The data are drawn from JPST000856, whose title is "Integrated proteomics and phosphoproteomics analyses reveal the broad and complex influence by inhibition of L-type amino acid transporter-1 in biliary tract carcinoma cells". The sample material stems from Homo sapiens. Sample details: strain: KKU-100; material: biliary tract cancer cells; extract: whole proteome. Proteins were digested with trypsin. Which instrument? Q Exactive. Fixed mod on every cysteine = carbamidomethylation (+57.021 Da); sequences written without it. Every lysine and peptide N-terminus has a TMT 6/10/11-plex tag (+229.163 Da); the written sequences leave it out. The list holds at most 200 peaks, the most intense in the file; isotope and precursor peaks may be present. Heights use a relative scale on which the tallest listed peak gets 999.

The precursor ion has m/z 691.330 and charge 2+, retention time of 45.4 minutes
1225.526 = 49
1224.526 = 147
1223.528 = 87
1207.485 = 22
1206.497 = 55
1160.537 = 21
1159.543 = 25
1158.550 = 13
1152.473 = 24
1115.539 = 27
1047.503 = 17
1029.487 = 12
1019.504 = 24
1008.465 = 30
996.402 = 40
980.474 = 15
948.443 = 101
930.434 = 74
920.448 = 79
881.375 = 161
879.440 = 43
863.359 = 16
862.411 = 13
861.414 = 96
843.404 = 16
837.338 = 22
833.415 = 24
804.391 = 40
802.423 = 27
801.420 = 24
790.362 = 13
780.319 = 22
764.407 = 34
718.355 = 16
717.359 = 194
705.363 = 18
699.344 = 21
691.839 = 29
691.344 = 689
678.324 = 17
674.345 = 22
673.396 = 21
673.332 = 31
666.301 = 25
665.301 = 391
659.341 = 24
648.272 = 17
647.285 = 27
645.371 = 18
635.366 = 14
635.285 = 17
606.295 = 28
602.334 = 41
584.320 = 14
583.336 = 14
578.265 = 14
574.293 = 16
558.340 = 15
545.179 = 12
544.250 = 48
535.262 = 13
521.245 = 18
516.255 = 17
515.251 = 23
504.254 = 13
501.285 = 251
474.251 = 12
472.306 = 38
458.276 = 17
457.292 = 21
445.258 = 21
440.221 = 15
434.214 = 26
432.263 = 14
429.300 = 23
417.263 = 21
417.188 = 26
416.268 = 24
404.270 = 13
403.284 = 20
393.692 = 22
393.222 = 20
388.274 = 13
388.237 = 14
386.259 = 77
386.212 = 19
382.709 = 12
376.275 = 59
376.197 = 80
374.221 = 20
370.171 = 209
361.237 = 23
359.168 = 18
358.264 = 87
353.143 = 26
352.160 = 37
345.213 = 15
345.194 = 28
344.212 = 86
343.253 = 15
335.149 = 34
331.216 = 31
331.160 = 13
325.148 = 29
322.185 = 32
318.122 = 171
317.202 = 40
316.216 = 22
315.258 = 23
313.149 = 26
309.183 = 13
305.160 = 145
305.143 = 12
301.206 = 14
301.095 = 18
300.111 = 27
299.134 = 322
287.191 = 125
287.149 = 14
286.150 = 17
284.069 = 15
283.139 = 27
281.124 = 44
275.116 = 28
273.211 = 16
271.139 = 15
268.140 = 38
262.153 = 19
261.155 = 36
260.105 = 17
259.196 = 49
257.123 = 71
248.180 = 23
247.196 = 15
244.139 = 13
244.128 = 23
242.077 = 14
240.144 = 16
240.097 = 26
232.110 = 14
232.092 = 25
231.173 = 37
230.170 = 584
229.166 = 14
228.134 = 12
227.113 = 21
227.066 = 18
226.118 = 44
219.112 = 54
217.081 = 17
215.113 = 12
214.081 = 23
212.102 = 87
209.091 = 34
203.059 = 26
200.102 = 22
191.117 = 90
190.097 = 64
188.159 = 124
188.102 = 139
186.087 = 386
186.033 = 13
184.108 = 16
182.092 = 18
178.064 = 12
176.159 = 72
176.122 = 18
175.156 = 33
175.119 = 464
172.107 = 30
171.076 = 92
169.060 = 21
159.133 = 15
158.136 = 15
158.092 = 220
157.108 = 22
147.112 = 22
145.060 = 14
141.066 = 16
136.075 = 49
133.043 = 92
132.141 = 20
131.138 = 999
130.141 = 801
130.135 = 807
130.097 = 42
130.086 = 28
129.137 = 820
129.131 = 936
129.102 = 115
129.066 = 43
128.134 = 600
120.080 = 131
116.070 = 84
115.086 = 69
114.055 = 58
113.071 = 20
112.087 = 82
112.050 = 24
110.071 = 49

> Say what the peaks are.
112.087 = R-NH3 immonium, 128.134 = tag reporter, 129.131 = tag reporter, 129.137 = tag reporter, 130.135 = tag reporter, 130.141 = tag reporter, 131.138 = tag reporter, 132.141 = tag reporter isotope, 133.043 = C(cam) immonium, 157.108 = y1-H2O, 158.092 = y1-NH3, 175.119 = y1, 176.122 = y1 isotope, 214.081 = internal SGS-H2O, 226.118 = internal GSV-H2O, 230.170 = tag ion, 231.173 = tag ion isotope, 232.092 = internal SGS, 244.128 = internal GSV, 259.196 = a1, 281.124 = y5-NH3++, 287.191 = b1, 318.122 = y2-NH3, 331.160 = internal SGSV, 335.149 = y2, 358.264 = a2, 386.259 = b2, 417.188 = y3-NH3, 434.214 = y3, 501.285 = b3, 521.245 = y4, 578.265 = y5, 584.320 = b4-H2O, 602.334 = b4, 647.285 = y6-H2O, 648.272 = y6-NH3, 665.301 = y6, 666.301 = y6 isotope, 699.344 = b5-H2O, 717.359 = b5, 804.391 = b6, 833.415 = a7, 843.404 = b7-H2O, 861.414 = b7, 862.411 = b7 isotope, 863.359 = y8-H2O, 881.375 = y8, 920.448 = a8, 930.434 = b8-H2O, 948.443 = b8, 996.402 = y9, 1047.503 = b9

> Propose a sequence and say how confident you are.
  GVN(deam)TDSGSVCR | 99%

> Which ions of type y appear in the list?
y1, y2, y3, y4, y5, y6, y8 and y9.

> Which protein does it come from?
Xaa-Pro dipeptidase (PEPD, P12955), residues 149 to 159.

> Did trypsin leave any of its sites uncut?
The peptide contains none.

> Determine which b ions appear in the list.
b1, b2, b3, b4, b5, b6, b7, b8 and b9.